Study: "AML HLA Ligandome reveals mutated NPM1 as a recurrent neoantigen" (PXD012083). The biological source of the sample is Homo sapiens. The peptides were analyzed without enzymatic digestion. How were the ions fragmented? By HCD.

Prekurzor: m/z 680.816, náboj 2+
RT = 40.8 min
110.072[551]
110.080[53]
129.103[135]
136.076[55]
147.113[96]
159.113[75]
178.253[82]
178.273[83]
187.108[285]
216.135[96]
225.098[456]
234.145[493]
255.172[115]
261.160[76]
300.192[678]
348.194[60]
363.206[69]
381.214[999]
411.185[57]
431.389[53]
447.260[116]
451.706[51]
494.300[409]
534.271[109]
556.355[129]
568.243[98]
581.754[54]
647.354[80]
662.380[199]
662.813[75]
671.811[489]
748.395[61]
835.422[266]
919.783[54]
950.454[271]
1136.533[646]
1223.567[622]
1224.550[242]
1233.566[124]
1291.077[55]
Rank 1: HSWDSTISGSQR
Certainty: almost certain, 99%
Alternative assignments: none
Calculated monoisotopic mass: 1359.6167 Da; Share of listed intensity explained: 39%; Cleavages seen: 6 of 11; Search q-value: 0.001; Observed mass: 1359.617 Da; Order taken from the database: I7-R12
Assigned peaks: imm H 110.072, b2 225.098, y6 647.354, precursor-H2O(2+) 671.811, y7 748.395, y8 835.422, y9 950.454, y10 1136.533, y11 1223.567